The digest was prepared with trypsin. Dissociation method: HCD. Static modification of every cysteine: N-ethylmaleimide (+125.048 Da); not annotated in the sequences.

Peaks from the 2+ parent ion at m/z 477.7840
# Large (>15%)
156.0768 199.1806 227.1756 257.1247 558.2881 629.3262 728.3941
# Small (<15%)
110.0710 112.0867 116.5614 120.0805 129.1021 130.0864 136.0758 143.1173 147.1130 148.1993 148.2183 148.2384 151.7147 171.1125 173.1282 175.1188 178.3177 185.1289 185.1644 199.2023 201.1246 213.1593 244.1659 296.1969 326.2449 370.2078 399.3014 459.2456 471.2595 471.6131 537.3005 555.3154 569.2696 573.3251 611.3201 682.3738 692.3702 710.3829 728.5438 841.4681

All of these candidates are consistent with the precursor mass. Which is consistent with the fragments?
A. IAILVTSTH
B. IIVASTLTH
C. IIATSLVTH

Option B, IIVASTLTH.

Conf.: 99%
Peak labels: 728.3941 = y7, 199.1806 = a2, 227.1756 = b2, 629.3262 = y6, 558.2881 = y5, 156.0768 = y1, 257.1247 = y2, 110.0710 = Imm-H, 326.2449 = b3, 710.3829 = y7-H2O, 370.2078 = y3, 171.1125 = internal VA, 611.3201 = y6-H2O, 471.2595 = y4, 213.1593 = internal IV, 185.1644 = internal IV-CO, 143.1173 = internal VA-CO